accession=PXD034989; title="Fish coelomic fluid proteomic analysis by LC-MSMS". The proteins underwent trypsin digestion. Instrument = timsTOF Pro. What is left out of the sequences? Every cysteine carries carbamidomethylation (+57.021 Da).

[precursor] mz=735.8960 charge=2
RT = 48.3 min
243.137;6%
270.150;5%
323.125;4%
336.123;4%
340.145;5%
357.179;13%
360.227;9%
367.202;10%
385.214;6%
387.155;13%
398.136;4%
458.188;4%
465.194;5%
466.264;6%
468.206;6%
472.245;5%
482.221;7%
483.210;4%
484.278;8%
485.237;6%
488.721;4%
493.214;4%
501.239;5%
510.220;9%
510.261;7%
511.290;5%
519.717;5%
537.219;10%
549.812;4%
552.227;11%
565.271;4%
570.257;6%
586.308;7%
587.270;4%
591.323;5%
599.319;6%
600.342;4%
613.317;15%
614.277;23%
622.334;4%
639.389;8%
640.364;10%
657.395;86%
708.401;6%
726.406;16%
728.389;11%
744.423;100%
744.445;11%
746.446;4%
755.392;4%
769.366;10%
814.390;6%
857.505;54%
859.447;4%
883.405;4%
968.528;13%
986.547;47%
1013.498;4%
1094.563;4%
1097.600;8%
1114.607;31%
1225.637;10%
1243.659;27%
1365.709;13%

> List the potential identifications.
1) NLEQEISPTVVNK, probability 99%

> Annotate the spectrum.
340.145 [b3-NH3], 357.179 [b3], 360.227 [y3], 468.206 [b4-NH3], 485.237 [b4], 511.290 [PTVVN internal], 613.317 [y11-H2O^2], 614.277 [b5], 622.334 [y11^2], 639.389 [y6-H2O], 640.364 [y6-NH3], 657.395 [y6], 726.406 [y7-H2O], 744.423 [y7], 814.390 [b7], 857.505 [y8], 968.528 [y9-H2O], 986.547 [y9], 1097.600 [y10-NH3], 1114.607 [y10], 1225.637 [y11-H2O], 1243.659 [y11]

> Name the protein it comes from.
Heparin cofactor 2 (LOC106603687, A0A1S3RLE8, Salmo salar), residues 382 to 394 (other genes whose proteins hold it: 1).

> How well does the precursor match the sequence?
Calculation gives m/z 735.8936, hence an error of +3.3 ppm.

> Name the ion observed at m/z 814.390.
The ion at m/z 814.390 is b7, corresponding to the first 7 residues (NLEQEIS), charge 1+.